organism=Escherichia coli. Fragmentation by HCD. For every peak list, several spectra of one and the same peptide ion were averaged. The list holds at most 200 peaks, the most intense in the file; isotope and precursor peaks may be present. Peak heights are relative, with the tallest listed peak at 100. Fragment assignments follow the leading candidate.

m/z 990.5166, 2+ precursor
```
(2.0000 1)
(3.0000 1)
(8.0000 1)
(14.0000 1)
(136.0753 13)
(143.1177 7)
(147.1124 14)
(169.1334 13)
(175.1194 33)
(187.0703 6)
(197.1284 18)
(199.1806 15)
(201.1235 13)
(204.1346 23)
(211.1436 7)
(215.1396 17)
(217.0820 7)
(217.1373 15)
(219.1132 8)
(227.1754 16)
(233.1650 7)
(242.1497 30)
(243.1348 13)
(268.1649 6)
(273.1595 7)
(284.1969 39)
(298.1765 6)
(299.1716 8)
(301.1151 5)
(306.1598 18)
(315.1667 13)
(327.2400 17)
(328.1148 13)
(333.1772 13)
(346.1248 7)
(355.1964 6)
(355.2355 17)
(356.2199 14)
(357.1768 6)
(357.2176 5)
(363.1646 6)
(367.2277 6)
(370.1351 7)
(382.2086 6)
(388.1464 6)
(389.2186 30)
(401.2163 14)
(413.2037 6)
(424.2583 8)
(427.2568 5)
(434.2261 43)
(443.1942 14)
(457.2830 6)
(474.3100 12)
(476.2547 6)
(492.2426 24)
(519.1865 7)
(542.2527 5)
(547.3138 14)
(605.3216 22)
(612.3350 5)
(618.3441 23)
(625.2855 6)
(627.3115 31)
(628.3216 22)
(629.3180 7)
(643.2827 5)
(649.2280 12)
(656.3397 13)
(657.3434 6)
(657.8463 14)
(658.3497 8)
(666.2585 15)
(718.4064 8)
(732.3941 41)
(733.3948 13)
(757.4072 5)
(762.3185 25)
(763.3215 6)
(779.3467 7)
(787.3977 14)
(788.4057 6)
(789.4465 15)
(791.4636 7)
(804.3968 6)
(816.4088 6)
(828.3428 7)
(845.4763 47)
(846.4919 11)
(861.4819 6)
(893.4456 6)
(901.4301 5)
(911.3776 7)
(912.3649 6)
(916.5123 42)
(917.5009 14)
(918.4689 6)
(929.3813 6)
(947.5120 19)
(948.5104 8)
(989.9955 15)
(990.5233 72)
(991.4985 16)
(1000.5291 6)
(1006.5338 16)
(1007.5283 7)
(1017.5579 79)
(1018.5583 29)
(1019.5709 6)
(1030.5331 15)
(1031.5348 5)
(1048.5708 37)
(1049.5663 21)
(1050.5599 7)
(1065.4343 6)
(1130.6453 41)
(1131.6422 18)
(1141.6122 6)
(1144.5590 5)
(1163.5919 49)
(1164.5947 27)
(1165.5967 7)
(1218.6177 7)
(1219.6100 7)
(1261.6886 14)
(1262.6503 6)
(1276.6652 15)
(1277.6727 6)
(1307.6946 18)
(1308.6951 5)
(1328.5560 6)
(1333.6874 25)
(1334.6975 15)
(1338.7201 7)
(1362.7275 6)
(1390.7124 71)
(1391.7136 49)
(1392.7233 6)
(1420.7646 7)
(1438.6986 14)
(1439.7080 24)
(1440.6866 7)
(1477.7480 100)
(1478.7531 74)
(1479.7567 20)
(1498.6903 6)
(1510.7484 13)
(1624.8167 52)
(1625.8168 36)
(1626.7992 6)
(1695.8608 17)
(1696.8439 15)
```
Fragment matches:
143.12,a2
175.12,y1
242.15,int. GIA
284.20,b3
306.16,y2
315.17,int. SGGL
327.24,a4
333.18,int. IAF[Deamidated]
355.24,b4
492.24,y3
605.32,y4
718.41,y5
789.45,y6
804.40,y15-H2O 2+
947.51,y8
948.51,y8 isotope
990.52,parent 2+
1048.57,y9
1049.57,y9 isotope
1050.56,y9 2nd isotope
1163.59,y10
1164.59,y10 isotope
1165.60,y10 2nd isotope
1276.67,y11
1277.67,y11 isotope
1333.69,y12
1334.70,y12 isotope
1390.71,y13
1391.71,y13 isotope
1392.72,y13 2nd isotope
1477.75,y14
1478.75,y14 isotope
1479.76,y14 2nd isotope
Assignment: IGIAF[Deamidated]SGGLDTSAALLWMR
Certainty: very strong, 99%
Protein match: Argininosuccinate synthase (argG, P0A6E4)
Organism: Escherichia coli
Order taken from the database: I1-I3, S12-A13